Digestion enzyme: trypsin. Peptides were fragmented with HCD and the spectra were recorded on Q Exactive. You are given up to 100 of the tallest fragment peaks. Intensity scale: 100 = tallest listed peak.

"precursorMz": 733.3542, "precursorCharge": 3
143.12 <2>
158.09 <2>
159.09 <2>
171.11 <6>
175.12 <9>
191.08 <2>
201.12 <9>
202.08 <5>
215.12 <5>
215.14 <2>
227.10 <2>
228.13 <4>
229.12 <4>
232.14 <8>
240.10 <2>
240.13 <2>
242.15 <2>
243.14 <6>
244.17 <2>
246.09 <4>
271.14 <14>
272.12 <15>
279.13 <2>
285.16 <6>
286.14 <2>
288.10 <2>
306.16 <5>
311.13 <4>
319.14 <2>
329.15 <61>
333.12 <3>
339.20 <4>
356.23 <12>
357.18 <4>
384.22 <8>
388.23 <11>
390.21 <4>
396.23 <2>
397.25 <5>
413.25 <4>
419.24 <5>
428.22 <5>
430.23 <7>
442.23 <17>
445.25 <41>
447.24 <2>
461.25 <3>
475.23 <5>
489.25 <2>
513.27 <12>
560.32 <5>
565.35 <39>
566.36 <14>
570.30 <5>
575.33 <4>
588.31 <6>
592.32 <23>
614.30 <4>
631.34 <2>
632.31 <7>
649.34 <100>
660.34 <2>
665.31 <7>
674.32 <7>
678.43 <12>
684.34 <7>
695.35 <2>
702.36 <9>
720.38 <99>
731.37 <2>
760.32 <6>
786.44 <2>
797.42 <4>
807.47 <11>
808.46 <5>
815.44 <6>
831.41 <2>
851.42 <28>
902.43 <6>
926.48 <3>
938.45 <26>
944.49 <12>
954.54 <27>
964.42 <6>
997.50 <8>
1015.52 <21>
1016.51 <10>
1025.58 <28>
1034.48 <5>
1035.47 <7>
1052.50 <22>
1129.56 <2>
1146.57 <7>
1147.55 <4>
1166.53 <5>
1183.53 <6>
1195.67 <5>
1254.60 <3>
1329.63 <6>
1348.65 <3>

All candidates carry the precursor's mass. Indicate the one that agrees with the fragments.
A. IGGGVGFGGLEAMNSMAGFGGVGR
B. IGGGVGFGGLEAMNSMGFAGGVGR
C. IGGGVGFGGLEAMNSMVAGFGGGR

(A)

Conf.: near certain
Fragment assignments: 175.12 y1, 232.14 y2, 388.23 y4, 445.25 y5, 592.32 y6, 649.34 y7, 720.38 y8, 851.42 y9, 938.45 y10, 1052.50 y11, 1183.53 y12, 171.11 b2, 228.13 b3, 285.16 b4, 384.22 b5, 588.31 b7, 702.36 b9, 815.44 b10, 944.49 b11, 1015.52 b12, 1146.57 b13, 158.09 y1-NH3, 215.12 y2-NH3, 632.31 y7-NH3, 1034.48 y11-H2O, 1035.47 y11-NH3, 570.30 b7-H2O, 684.34 b9-H2O, 797.42 b10-H2O, 926.48 b11-H2O, 997.50 b12-H2O, 1329.63 b15-H2O, 143.12 a2, 356.23 a5, 560.32 a7, 202.08 NS internal, 246.09 MN internal, 271.14 GGGV internal, 319.14 GFGG internal, 333.12 MNS internal, 357.18 GGLE internal